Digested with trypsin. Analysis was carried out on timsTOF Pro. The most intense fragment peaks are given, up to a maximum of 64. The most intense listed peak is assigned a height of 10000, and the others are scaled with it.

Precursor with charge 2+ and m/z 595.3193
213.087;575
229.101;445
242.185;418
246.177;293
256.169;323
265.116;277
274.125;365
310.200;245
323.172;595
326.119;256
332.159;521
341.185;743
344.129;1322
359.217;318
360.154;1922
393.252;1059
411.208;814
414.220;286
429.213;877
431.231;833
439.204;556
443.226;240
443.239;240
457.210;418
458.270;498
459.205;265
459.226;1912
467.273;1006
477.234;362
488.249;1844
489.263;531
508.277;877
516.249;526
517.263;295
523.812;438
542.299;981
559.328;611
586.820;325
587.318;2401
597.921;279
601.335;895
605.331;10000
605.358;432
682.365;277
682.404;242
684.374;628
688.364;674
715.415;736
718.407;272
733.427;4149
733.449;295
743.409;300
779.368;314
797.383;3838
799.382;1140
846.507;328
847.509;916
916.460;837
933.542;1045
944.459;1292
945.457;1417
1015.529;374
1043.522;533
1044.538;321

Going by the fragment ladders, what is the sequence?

At charge 2+, a precursor m/z of 595.3193 gives a neutral mass of 1188.624 Da.

y-ion series, C-terminus onward, starting at 19.018 (water plus a proton):
y2 246.177: +227.159 = a gap consistent with K + V
y3 393.252: +147.075 = F
y4 508.277: +115.025 = D
y5 605.331: +97.054 = P
y6 733.427: +128.096 = K
y7 846.507: +113.080 = L/I
y8 933.542: +87.035 = S
Delta mass, final y ion to intact peptide (MH+): 256.09 = a gap, not read here

The b series is read from the N-terminus and starts from a proton (1.007):
b(n) 344.129: +343.122 = a gap, not read here
b(n) 457.210: +113.081 = L/I
b(n) 682.365: +225.155 = a gap consistent with K + P
b(n) 797.383: +115.018 = D
b(n) 944.459: +147.076 = F
b(n) 1043.522: +99.063 = V
Gap from the last b ion to MH+ - H2O: 128.10 = K

These steps get as far as [256.09]SLKPDFVK, leaving the gaps open. Leu and Ile weigh the same, so both are written L.

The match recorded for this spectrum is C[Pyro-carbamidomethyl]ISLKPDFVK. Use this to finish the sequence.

256.09: C[Pyro-carbamidomethyl]I, 256.088 by calculation
Calculated mass 1188.621 Da; observed 1188.624 Da.

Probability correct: 90%
What each peak is: y2 = 246.177; y3 = 393.252; y4 = 508.277; y5 = 605.331; y6 = 733.427; y7 = 846.507; y8 = 933.542; y8(2+) = 467.273; y9(2+) = 523.812; b3 = 344.129; b4 = 457.210; b6 = 682.365; b7 = 797.383; b8 = 944.459; b9 = 1043.522; y5-H2O = 587.318; y6-H2O = 715.415; y8-H2O(2+) = 458.270; b3-H2O = 326.119; b4-H2O = 439.204; b7-H2O = 779.368; a2 = 229.101; a8 = 916.460; a9 = 1015.529; internal-PD = 213.087; internal-LK = 242.185; internal-KPD = 341.185; internal-PDF = 360.154; internal-PDFV = 459.226; internal-KPDF = 488.249; b8+i = 945.457